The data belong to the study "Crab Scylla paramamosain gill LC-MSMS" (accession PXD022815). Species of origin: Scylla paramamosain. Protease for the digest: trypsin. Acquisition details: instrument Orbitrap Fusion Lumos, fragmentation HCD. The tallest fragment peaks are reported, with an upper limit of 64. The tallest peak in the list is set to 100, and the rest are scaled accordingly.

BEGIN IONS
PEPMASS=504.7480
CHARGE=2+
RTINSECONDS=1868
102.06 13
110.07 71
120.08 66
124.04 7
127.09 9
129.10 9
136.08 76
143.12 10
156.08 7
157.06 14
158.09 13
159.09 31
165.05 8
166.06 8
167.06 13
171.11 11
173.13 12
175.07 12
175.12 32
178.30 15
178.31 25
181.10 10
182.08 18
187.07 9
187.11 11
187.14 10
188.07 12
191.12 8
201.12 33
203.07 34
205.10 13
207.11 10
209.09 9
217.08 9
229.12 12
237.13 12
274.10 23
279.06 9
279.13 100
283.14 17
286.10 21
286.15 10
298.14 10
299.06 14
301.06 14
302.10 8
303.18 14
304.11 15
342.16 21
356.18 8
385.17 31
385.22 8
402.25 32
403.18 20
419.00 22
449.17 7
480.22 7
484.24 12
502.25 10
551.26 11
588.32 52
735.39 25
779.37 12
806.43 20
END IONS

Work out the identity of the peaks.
{"y(1) +R": 175.12, "y(3) +GA": 303.18, "y(4) +V": 402.25, "y(5) +W": 588.32, "y(6) +F": 735.39, "y(7) +A": 806.43, "b(2) +SD": 203.07, "b(3) +A": 274.10, "y(1)-NH3": 158.09, "y(3)-NH3": 286.15, "y(4)-NH3": 385.22, "a(2)": 175.07, "imm F": 120.08, "imm W": 159.09}

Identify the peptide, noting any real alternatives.
SDAFWVGAR
Estimated probability: 99%
Next best: none found

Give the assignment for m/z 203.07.
m/z 203.07 is identified as b(2), representing the first 2 residues (SD), charge 1+.

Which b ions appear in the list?
b2 and b3.